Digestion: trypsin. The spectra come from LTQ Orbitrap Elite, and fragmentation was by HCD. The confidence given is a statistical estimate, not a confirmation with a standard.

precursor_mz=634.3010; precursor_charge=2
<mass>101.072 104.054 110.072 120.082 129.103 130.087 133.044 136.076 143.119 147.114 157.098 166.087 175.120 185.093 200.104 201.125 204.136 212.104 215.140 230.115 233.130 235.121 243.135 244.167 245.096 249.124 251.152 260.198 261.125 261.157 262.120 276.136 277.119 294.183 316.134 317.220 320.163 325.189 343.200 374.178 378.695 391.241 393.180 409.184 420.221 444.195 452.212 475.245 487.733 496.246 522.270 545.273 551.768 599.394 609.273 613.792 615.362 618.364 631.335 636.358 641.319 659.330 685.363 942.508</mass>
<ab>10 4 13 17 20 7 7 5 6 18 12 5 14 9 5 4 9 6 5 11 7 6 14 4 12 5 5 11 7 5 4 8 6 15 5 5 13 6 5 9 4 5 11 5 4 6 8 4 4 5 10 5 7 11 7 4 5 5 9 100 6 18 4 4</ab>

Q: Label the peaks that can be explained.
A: imm(Q) 101.072, imm(M) 104.054, imm(H) 110.072, imm(F) 120.082, a2 157.098, y1 166.087, b2 185.093, y2-H2O 276.136, y2-NH3 277.119, PM(+15.99)A internal 316.134, b7 2+ 378.695, b4 409.184, PM(+15.99)AQ internal 444.195, b8 2+ 452.212, SHLH internal 475.245, b9 2+ 487.733, b5 522.270, y5-CH4SO 545.273, y5 609.273, a6 631.335, b6-H2O 641.319, b6 659.330

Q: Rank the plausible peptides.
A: SPSHLHPM(+15.99)AQF - confident